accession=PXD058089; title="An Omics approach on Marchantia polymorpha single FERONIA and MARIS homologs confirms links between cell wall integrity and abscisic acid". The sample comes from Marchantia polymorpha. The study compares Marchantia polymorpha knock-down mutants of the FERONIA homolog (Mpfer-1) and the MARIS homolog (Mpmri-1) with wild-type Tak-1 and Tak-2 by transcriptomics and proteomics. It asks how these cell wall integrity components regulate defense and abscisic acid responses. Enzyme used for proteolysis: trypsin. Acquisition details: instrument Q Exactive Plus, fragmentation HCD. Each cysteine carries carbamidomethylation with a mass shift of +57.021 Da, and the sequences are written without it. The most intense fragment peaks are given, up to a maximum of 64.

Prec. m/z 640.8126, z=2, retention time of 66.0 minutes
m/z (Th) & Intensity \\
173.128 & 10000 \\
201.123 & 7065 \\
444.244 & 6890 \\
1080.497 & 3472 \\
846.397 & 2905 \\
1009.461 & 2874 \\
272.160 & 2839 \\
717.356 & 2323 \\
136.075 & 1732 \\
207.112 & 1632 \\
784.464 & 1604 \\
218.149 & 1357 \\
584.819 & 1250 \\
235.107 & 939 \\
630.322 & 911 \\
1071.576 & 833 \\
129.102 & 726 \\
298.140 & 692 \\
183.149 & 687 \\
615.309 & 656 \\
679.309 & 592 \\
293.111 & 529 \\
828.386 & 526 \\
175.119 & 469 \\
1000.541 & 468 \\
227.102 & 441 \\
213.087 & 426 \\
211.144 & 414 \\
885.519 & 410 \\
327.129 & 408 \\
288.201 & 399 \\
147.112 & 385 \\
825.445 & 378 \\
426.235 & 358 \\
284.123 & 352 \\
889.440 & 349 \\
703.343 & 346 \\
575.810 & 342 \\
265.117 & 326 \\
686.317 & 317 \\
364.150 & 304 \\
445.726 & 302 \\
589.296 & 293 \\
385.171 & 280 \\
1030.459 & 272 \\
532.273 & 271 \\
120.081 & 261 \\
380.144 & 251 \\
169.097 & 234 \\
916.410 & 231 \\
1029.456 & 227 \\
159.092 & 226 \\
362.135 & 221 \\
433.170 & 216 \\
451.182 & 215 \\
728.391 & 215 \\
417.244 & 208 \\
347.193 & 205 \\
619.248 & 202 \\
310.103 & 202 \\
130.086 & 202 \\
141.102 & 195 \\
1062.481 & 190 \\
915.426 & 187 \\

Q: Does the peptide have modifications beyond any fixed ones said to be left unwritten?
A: Nope.

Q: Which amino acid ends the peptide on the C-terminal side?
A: K (lysine).

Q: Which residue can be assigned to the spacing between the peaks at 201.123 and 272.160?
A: The interval measures 71.037 and matches alanine (A), residue mass 71.037.

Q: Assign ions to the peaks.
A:
  147.11 y1
  218.15 y2
  347.19 y3
  444.24 y4
  630.32 y5
  717.36 y6
  846.40 y7
  1009.46 y8
  1080.50 y9
  201.12 b2
  272.16 b3
  129.10 y1-H2O
  130.09 y1-NH3
  426.24 y4-H2O
  828.39 y7-H2O
  1062.48 y9-H2O
  916.41 b8-H2O
  173.13 a2
  207.11 int. AY-CO
  227.10 int. PE
  235.11 int. AY
  265.12 int. YE-CO
  293.11 int. YE
  298.14 int. PEA
  362.14 int. YES-H2O
  364.15 int. AYE
  380.14 int. YES
  451.18 int. AYES
  136.08 immonium Y
  159.09 immonium W

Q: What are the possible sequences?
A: SLAYESWPEAK, probability 0.99
Likely co-fragmented peptide: LPADTPLLTGQR [z=2] - y1 175.12, b2 211.14, y7 784.46, y8 885.52, y9 1000.54, y10 1071.58